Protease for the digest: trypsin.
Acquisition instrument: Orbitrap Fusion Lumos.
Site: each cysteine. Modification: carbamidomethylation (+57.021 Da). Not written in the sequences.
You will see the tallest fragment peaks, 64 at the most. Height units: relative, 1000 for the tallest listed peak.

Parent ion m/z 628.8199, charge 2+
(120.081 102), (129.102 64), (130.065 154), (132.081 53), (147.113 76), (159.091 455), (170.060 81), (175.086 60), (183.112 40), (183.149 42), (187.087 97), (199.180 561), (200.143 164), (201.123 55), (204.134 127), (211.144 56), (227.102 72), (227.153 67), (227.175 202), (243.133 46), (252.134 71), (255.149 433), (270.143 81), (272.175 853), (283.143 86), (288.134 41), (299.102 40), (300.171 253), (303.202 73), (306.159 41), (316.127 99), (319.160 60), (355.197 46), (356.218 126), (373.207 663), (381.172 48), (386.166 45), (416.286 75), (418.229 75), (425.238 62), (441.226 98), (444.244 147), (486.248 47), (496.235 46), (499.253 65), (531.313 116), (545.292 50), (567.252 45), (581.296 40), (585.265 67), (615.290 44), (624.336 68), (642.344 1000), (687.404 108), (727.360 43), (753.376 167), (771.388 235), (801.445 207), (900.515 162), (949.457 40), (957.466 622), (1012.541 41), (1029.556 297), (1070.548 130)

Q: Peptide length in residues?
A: Peptide length = 10 residues.

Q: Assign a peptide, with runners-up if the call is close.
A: WLWEPTAPEK, 99%

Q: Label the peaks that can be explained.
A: 642.344 -> y6; 272.175 -> a2; 373.207 -> y3; 957.466 -> y8; 159.091 -> imm(W); 300.171 -> b2; 771.388 -> y7; 753.376 -> y7-H2O; 444.244 -> y4; 1070.548 -> y9; 316.127 -> int. WE; 270.143 -> int. PTA; 147.113 -> y1; 227.102 -> int. EP; 252.134 -> int. PTA-H2O; 624.336 -> y6-H2O; 129.102 -> y1-H2O; 545.292 -> y5; 486.248 -> b3; 355.197 -> y3-H2O; 496.235 -> int. PTAPE; 615.290 -> b4; 288.134 -> int. WE-CO
Probably mixed in: LIEVNGVDLVGK (2+, m/z 628.37): 204.134 -> y2; 227.175 -> b2; 303.202 -> y3; 356.218 -> b3; 416.286 -> y4; 531.313 -> y5; 687.404 -> y7; 801.445 -> y8; 900.515 -> y9; 1029.556 -> y10